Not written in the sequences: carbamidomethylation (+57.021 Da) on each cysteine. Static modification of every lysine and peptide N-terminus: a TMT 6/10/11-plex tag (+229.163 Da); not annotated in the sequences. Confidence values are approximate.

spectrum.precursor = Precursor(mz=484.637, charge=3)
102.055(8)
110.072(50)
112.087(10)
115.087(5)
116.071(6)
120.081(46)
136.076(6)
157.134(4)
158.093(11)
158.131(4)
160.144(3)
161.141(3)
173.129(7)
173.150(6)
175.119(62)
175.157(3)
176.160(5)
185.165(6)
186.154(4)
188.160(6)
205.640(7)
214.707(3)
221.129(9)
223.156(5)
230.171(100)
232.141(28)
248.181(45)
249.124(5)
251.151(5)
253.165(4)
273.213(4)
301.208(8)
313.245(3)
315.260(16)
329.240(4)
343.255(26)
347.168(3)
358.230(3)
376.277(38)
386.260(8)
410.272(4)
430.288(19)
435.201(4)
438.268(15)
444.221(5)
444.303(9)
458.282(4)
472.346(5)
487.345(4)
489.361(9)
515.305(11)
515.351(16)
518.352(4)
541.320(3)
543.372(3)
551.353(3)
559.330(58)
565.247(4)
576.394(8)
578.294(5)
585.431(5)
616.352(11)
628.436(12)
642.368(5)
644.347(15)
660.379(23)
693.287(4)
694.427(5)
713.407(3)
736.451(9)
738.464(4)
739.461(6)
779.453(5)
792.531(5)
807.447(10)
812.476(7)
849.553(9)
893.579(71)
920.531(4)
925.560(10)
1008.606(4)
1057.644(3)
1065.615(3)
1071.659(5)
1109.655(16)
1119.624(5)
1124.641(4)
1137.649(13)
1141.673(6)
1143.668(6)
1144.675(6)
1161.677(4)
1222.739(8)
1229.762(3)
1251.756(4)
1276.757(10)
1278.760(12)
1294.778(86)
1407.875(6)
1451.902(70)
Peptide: LTDTFLKR, high
Calculated mass: 1450.8913 Da
Explained intensity: 46%
Backbone bonds with an ion: 7 of 7
Protein's organism: Homo sapiens
Measured neutral mass: 1450.889 Da
What each peak is:
R-NH3 immonium	112.087
F immonium	120.081
y1-NH3	158.093
y1	175.119
whole tag	230.171
a1	315.260
b1	343.255
b2	444.303
y2-NH3	515.351
b3-H2O	541.320
b3	559.330
y3-NH3	628.436
b4-H2O	642.368
b4	660.379
a5	779.453
y4	792.531
b5	807.447
y5	893.579
b6	920.531
y6	1008.606
y7	1109.655
precursor	1451.902

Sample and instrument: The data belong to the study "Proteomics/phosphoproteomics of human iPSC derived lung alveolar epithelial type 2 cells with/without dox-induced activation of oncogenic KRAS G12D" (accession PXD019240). Sampled organism(s): Homo sapiens. Conditions of this sample: strain: iPSC line with NKX2-1 GFP and SFTPC tdTomato reporters; material: iPSC-derived alveolar epithelial type 2 cells; genotype: doxycycline-inducible KRAS G12D in AAVS1; extract: whole proteome; tmt mix: doxycycline vs vehicle. Proteins were digested with trypsin. Instrument | Q Exactive HF-X. Peaks come from MaxQuant's processed lists, in which most multiply charged fragments are given as 1+.